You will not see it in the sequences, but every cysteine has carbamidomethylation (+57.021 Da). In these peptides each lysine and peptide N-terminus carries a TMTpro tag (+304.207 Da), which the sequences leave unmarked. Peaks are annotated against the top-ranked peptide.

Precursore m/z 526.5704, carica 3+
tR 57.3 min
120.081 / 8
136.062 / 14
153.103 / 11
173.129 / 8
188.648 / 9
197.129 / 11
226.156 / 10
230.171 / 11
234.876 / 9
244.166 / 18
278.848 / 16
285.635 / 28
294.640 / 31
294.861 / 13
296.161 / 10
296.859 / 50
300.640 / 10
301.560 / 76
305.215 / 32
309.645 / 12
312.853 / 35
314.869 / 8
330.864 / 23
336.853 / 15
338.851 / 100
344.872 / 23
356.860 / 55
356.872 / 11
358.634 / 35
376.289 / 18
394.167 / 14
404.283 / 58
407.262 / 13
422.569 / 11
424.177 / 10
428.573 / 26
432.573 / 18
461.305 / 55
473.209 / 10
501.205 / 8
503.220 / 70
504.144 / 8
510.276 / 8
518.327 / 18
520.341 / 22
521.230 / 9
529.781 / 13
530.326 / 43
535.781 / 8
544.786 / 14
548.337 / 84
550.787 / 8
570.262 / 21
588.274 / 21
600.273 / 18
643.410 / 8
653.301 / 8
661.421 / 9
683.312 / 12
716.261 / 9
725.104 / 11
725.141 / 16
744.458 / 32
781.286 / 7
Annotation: none made
Suggested sequence: not identified

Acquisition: The sample was taken from Mus musculus. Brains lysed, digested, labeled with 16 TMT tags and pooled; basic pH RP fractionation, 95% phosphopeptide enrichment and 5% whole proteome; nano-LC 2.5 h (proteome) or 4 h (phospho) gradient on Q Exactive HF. Conditions of this sample: material: brain. Peptides were produced with trypsin as the protease. The instrument was Q Exactive HF, and the fragmentation method was HCD.